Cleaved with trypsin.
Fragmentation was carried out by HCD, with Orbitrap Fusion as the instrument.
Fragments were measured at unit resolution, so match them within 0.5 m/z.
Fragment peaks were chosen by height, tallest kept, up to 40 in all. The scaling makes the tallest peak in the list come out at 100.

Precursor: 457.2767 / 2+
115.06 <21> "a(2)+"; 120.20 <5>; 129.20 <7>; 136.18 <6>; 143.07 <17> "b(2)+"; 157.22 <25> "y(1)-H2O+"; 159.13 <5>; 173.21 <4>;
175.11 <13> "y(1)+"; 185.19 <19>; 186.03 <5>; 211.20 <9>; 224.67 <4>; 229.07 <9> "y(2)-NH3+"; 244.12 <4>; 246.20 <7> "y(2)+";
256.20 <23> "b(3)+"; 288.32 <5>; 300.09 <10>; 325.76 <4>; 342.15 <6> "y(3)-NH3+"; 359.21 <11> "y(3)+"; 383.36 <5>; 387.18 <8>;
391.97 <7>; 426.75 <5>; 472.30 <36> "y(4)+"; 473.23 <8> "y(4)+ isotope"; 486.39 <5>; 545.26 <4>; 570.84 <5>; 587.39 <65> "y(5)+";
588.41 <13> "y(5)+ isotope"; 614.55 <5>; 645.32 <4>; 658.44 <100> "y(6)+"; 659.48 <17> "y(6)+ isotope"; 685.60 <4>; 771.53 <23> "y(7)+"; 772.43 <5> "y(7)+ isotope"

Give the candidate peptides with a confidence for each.
AAIADLLAR 0.99

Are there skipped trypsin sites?
Missed sites: 0.